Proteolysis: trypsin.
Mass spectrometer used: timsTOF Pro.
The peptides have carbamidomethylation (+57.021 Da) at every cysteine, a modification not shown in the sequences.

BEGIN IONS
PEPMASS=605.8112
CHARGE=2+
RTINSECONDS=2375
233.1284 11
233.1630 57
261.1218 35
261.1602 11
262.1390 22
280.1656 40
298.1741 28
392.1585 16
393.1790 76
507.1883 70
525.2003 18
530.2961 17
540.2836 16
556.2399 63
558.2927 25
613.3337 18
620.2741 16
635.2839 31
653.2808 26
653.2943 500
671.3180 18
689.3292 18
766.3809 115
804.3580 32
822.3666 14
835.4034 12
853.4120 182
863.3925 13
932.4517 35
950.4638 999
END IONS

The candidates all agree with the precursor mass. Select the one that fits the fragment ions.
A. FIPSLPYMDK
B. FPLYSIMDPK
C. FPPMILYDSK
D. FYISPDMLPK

FIPSLPYMDK, listed as A.

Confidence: 99%
Fragment assignments:
233.1284  PY-CO internal
233.1630  a2
261.1218  PY internal
261.1602  b2
262.1390  y2
280.1656  IPS-H2O internal
298.1741  IPS internal
393.1790  y3
507.1883  PYMD internal
556.2399  y4
558.2927  PSLPY internal
635.2839  y5-H2O
653.2943  y5
689.3292  PSLPYM internal
766.3809  y6
835.4034  y7-H2O
853.4120  y7
932.4517  y8-H2O
950.4638  y8